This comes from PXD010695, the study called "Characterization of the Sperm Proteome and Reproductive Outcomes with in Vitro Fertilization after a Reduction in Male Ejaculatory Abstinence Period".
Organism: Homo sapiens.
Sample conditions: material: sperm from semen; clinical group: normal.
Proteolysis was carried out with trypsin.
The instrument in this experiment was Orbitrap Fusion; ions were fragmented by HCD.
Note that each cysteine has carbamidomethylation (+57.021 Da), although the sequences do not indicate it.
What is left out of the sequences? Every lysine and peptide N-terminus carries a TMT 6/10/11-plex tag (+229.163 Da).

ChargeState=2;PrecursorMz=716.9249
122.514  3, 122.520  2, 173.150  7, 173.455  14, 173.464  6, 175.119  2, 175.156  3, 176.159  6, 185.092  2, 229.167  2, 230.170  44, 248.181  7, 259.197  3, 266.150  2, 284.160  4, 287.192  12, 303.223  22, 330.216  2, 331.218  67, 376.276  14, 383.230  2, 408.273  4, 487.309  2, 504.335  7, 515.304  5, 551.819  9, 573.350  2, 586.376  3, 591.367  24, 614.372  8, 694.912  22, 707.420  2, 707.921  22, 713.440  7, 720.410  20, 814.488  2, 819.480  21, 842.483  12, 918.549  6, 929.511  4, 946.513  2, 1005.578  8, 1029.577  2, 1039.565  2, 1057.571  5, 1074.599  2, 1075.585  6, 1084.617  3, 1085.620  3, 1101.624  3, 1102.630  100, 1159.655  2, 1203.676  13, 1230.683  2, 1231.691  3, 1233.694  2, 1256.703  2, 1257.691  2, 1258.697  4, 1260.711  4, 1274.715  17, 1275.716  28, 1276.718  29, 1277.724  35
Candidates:
- TPSVVESQK (99%)
Mods: only the fixed ones; Formula: C57[13C]8H111N13[15N]2O20; Matched intensity: 64%; Bonds covered: 8 of 8; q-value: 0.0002; Taxon: Homo sapiens; Observed mass: 1431.835 Da
Peak identities:
y8	1102.63
b1	331.22
tag ion	230.17
y3	591.37
prec-H2O^2	707.92
a1	303.22
y5	819.48
y4	720.41
y1	376.28
b6	842.48
y8^2	551.82
b4	614.37
y7	1005.58
b5	713.44
y2	504.34
y6	918.55
b8	1057.57
b3	515.30
int PSV	284.16
b7	929.51
a4	586.38
y8-H2O iso1	1085.62
y8-H2O	1084.62
int PSV-H2O	266.15
int PSVV	383.23
a6	814.49
b8-H2O	1039.57
a3	487.31
int PS	185.09
a8	1029.58
y3-H2O	573.35